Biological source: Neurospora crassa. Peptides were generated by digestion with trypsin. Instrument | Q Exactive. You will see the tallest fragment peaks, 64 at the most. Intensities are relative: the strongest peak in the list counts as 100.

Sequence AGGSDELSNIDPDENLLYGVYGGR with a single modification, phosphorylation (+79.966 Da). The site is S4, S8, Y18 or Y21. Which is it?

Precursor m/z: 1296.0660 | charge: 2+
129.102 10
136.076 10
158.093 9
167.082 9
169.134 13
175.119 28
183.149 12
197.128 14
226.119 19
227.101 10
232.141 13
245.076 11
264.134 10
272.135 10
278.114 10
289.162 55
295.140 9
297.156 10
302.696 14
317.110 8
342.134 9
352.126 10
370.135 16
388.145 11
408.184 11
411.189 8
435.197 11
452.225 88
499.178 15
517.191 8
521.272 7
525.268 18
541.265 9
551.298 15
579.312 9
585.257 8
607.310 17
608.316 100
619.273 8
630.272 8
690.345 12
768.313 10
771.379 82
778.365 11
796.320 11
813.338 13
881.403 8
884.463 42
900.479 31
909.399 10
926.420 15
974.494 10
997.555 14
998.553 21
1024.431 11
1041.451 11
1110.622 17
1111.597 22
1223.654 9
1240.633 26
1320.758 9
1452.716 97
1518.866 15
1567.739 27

When tested against b5+ at 388.145, b6+ at 517.191 and b7+ at 630.272, the placement at S8 holds and the placement at S4 does not. S8 accounts for y7+ at 771.379, y8+ at 884.463 and y13+ at 1452.716, which Y18 cannot do. The evidence from y4+ at 452.225, y6+ at 608.316 and y13+ at 1452.716 fits S8 and not Y21. The site is S8, and the peptide is written AGGSDELS(ph)NIDPDENLLYGVYGGR.

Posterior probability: 99%
Annotation: 136.076 = Y immonium; 158.093 = a3+; 175.119 = y1+; 232.141 = y2+; 245.076 = int. DE; 272.135 = y3-NH3+; 278.114 = int. YGG; 289.162 = y3+; 317.110 = int. GGSD; 370.135 = b5-H2O+; 388.145 = b5+; 435.197 = y4-NH3+; 452.225 = y4+; 499.178 = b6-H2O+; 517.191 = b6+; 551.298 = y5+; 608.316 = y6+; 630.272 = b7+; 771.379 = y7+; 813.338 = b9-H3PO4+; 884.463 = y8+; 926.420 = b10-H3PO4+; 997.555 = y9+; 1041.451 = b11-H3PO4+; 1111.597 = y10+; 1240.633 = y11+; 1452.716 = y13+; 1567.739 = y14+